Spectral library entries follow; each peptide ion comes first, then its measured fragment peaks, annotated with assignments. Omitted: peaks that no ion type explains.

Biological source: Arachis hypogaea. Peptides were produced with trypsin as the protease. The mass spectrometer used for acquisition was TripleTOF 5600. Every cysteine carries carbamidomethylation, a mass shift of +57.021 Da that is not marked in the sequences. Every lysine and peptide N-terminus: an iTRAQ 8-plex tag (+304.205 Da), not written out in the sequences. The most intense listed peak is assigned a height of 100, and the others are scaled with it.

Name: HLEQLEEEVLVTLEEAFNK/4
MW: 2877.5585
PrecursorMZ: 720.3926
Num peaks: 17
305.211 34 cleaved tag
451.322 100 y1
565.363 71 y2
684.394 34 b3
706.372 91 b9^2
712.434 53 y3
783.455 23 y4
812.455 33 b4
853.972 20 b12-H2O^2
854.455 25 b12-NH3^2
912.511 35 y5
925.540 25 b5
1054.568 45 b6
1183.626 55 b7
1294.643 19 b8-H2O
1312.664 22 b8
1524.803 50 b10
Confidence: high, 99%

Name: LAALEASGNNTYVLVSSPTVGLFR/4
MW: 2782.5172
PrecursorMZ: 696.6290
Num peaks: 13
136.077 37 imm(Y)
175.119 17 y1
418.298 47 b1
492.296 16 y4
560.360 100 b3
673.446 47 b4
692.419 10 y6
789.453 27 y7
802.492 20 b5
876.483 31 y8
963.542 19 y9
1062.588 21 y10
1175.675 17 y11
Confidence: high, 99%

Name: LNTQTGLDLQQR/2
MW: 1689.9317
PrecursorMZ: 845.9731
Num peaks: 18
175.119 68 y1
286.149 47 y2-NH3
418.291 100 b1
431.241 29 y3
532.335 62 b2
544.325 74 y4
761.431 51 b4
837.473 79 precursor-NH3^2
862.487 33 b5
930.487 70 y8
1032.600 24 b7
1041.524 29 y9-NH3
1058.563 33 y9
1129.599 33 b8-H2O
1256.630 35 y11-NH3
1260.688 35 b9
1273.663 73 y11
1388.788 29 b10
Confidence: high, 99%

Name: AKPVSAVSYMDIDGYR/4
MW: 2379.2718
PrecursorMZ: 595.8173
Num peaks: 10
136.076 100 imm(Y)
175.120 57 y1
376.244 43 b1
395.207 41 y3
573.362 16 b6-NH3^2
623.313 16 y5
738.334 34 y6
808.544 64 b2
869.387 16 y7
1162.727 27 b6
Confidence: high, 99%

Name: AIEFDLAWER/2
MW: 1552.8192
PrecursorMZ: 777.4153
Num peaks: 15
175.121 44 y1
304.165 22 y2
376.253 81 b1
473.215 25 y3-NH3
489.335 37 b2
490.240 25 y3
618.388 21 b3
674.358 100 y5
768.399 25 precursor-H2O^2
789.389 22 y6
880.463 40 b5
936.440 35 y7
1064.598 32 b7
1178.582 44 y9
1250.673 23 b8
Confidence: high, 99%

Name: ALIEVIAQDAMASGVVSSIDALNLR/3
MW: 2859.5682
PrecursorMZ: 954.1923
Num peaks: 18
175.119 18 y1
300.155 17 internal IDA
315.129 43 internal AQD
376.247 28 b1
489.334 33 b2
586.361 42 y5
602.407 25 b3
701.391 25 y6
731.464 60 b4
830.521 100 b5
901.523 17 y8
943.617 27 b6
988.541 41 y9
1014.644 36 b7
1087.624 30 y10
1243.707 17 y12
1328.754 19 b10
1330.728 17 y13
Confidence: high, 99%